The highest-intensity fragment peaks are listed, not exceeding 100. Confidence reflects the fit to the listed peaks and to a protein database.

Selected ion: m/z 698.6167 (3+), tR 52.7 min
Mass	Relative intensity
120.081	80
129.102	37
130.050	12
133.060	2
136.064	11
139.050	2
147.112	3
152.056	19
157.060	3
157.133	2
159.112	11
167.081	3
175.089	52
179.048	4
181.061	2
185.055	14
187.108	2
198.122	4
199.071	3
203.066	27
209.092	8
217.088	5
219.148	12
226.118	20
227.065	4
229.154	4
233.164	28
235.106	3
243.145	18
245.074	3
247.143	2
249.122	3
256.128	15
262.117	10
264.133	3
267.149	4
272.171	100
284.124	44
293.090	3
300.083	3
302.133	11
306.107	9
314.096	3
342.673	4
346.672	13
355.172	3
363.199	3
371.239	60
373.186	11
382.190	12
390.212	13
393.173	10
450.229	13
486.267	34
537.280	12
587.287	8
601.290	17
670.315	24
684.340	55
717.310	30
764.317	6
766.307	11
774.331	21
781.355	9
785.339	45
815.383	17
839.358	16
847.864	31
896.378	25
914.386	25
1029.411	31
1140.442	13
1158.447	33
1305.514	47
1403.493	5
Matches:
1. DSVFNKFEDEDS[+79.9663]DDVPR, probability 0.99
Modified residues: phosphorylation on S12 | Calculated monoisotopic mass: 2092.8263 Da | Error: +1.0 ppm | Cleavages seen: 8 of 16 | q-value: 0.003 | From protein: RNA-binding protein 25 (RBM25, P49756) | Protein positions: 692-708 | Protein's organism: Homo sapiens | Observed mass: 2092.828 Da
Fragment annotation: 120.08 immonium F | 159.11 int SV-CO | 185.06 b2-H2O | 187.11 int SV | 203.07 b2 | 219.15 int VF-CO | 227.07 int ED-H2O | 243.15 int NK | 245.07 int ED | 247.14 int VF | 262.12 int FN | 272.17 y2 | 284.12 b3-H2O | 302.13 b3 | 371.24 y3 | 390.21 int FNK | 393.17 y7-H3PO4 2+ | 486.27 y4 | 537.28 int FNKF | 601.29 y5 | 670.32 y6-H3PO4 | 717.31 y12-H3PO4 2+ | 766.31 y12 2+ | 774.33 y13-H3PO4 2+ | 785.34 y7-H3PO4 | 847.86 y14-H3PO4 2+ | 914.39 y8-H3PO4 | 1029.41 y9-H3PO4 | 1158.45 y10-H3PO4 | 1305.51 y11-H3PO4 | 1403.49 y11

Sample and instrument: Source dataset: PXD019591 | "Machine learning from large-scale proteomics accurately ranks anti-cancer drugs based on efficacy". Source species: Homo sapiens. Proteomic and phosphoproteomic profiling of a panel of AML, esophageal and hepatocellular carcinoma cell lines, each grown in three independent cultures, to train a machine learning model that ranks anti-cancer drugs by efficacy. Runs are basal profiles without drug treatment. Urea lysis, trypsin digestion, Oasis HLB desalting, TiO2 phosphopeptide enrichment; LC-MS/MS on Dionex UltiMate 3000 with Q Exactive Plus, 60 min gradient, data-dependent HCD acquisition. Experimental condition: material: cancer cell line. Digest: trypsin. Source instrument: Q Exactive Plus.